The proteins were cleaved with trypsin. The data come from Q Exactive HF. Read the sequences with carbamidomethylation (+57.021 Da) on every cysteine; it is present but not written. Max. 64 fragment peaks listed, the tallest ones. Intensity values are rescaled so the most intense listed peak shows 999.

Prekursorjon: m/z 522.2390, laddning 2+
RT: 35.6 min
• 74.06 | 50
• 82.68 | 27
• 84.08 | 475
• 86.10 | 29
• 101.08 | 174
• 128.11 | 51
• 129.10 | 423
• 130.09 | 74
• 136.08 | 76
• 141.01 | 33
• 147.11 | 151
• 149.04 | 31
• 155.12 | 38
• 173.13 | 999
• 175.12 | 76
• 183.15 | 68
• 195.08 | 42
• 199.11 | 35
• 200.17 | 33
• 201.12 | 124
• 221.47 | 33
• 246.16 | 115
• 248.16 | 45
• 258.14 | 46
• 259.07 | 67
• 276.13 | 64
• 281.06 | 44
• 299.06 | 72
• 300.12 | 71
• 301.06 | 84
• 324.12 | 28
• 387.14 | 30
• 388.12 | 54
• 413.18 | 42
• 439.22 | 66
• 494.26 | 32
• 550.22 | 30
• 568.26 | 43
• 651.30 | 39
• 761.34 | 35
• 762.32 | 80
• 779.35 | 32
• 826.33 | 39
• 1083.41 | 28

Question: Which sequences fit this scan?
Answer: TVQM[Oxidation]EYEK
Probability: 98%

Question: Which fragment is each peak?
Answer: y1 = 147.11, y3 = 439.22, y4 = 568.26, b2 = 201.12, y1-H2O = 129.10, y1-NH3 = 130.09, y2-H2O = 258.14, y5-CH4SO = 651.30, y6-NH3 = 826.33, y6-H2O(2+) = 413.18, a1 = 74.06, a2 = 173.13, immonium Y = 136.08

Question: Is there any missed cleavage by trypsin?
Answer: No, none.

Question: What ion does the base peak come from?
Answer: The ion observed at m/z 173.13 is a2. It represents the first 2 residues (TV), charge 1+, minus CO.

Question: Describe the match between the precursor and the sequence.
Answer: The theoretical m/z is 522.2393, which gives an error of -0.6 ppm.